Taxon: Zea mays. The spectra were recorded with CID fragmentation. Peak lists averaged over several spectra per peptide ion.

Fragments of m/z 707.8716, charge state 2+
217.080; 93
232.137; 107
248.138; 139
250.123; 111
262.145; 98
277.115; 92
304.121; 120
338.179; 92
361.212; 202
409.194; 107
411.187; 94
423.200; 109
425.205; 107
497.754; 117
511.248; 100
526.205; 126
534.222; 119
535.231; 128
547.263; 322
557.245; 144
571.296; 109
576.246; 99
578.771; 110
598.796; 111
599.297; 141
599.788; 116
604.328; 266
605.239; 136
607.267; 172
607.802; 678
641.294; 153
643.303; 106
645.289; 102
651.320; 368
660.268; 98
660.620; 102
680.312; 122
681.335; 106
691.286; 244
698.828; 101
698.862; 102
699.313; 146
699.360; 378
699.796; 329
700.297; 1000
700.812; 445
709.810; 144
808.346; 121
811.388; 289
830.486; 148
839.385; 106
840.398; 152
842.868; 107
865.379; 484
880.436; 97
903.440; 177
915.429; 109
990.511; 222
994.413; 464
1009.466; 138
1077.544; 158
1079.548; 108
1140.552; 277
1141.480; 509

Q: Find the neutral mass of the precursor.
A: The m/z less the proton mass (1.00728), all multiplied by 2, is 1413.729 Da.

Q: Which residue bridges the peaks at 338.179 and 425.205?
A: Peak-to-peak difference 87.026; matches serine (S), residue mass 87.032.

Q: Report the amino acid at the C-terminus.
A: Lysine, K.

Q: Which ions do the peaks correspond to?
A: 604.33: y5, 830.49: y7 +LI, 990.51: y8 +C[+57.0215], 1077.54: y9 +S, 607.80: y10^2+ +H, 651.32: y11^2+ +S, 338.18: b3 +ISH, 425.21: b4 +S, 811.39: b7 +C[+57.0215]LI, 1140.55: b10 +SEL, 598.80: y10-H2O^2+, 599.30: y10-NH3^2+, 680.31: b6-H2O, 1009.47: b9-H2O, 698.86: p-H2O^2+, 599.79: y10-NH3^2+ isotope

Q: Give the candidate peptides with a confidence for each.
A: {"ISHSC[+57.0215]LISELQK": "99%"}